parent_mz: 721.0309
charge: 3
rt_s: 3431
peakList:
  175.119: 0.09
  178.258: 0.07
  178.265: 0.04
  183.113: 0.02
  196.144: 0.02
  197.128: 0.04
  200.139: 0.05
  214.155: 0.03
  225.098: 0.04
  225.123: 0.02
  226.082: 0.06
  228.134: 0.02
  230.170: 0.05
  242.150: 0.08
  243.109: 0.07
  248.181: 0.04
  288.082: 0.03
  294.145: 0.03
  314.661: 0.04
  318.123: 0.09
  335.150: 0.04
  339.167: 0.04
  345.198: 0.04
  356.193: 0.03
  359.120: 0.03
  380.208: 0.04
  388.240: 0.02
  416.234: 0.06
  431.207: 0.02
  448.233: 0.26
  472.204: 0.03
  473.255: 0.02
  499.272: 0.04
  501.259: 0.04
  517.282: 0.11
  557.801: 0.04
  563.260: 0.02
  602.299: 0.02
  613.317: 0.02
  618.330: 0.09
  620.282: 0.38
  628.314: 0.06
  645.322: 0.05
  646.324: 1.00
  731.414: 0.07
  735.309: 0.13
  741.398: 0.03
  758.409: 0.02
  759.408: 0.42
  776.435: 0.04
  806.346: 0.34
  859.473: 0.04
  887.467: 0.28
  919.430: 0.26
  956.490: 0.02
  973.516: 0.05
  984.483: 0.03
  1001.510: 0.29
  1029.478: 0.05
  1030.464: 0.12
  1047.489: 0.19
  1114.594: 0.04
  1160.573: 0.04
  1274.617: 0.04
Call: [+229.1629]-DATEIQNIQIADGDIC[+57.0215]R (prob. 0.99)
Modifications: a TMT 6/10/11-plex tag on the N-terminus and carbamidomethylation on C16 | Calculated monoisotopic mass: 2160.0684 Da | Error: +1.1 ppm | Matched intensity: 87% | Observed mass: 2160.071 Da | Residues the ladder does not order: none
Identified fragments:
| m/z | ion |
|---|---|
| 175.119 | y(1) |
| 200.139 | internal-NI-CO |
| 214.155 | internal-IQ-CO |
| 228.134 | internal-NI |
| 230.170 | intact tag |
| 242.150 | internal-IQ |
| 243.109 | internal-QN |
| 288.082 | internal-DGD |
| 318.123 | y(2)-NH3 |
| 335.150 | y(2) |
| 345.198 | b(1) |
| 356.193 | internal-IQN |
| 359.120 | internal-ADGD |
| 388.240 | a(2) |
| 416.234 | b(2) |
| 431.207 | y(3)-NH3 |
| 448.233 | y(3) |
| 499.272 | b(3)-H2O |
| 517.282 | b(3) |
| 563.260 | y(4) |
| 618.330 | a(4) |
| 620.282 | y(5) |
| 628.314 | b(4)-H2O |
| 646.324 | b(4) |
| 731.414 | a(5) |
| 735.309 | y(6) |
| 741.398 | b(5)-H2O |
| 759.408 | b(5) |
| 806.346 | y(7) |
| 859.473 | a(6) |
| 887.467 | b(6) |
| 919.430 | y(8) |
| 973.516 | a(7) |
| 984.483 | b(7)-NH3 |
| 1001.510 | b(7) |
| 1029.478 | y(9)-H2O |
| 1030.464 | y(9)-NH3 |
| 1047.489 | y(9) |
| 1114.594 | b(8) |
| 1160.573 | y(10) |
| 1274.617 | y(11) |

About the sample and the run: The biological source of the sample is Cricetulus griseus. Experimental condition: tmt channels: CHO-K1-IgG cells, CHL-YN-IgG cells, lung tissue (triplicates); fraction: 23. Proteolysis: trypsin. Instrument = Orbitrap Fusion Lumos; fragmentation = HCD.